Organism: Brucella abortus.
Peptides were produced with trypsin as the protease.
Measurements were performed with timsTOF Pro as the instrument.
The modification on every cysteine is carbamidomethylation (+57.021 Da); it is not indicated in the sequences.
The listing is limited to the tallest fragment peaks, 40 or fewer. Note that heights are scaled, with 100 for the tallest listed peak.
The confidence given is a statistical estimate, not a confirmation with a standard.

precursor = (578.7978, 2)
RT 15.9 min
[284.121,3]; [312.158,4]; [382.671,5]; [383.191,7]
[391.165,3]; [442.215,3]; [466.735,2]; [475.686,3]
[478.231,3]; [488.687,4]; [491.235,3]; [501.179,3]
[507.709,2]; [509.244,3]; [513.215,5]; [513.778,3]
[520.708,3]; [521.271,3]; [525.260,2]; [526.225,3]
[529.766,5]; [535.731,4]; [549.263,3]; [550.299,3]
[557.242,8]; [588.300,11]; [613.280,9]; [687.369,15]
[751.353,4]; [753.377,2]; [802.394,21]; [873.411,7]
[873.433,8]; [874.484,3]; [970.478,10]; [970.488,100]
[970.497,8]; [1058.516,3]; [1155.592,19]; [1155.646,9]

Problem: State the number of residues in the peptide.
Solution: Its length is 11 residues.

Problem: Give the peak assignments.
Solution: 588.300 y_5; 687.369 y_6; 802.394 y_7; 873.433 y_8; 970.488 y_9; 383.191 PADV internal; 613.280 PADVTE internal

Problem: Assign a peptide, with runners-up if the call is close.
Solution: VSPADVTENPK
Estimated probability: 99%
Alternative assignments: -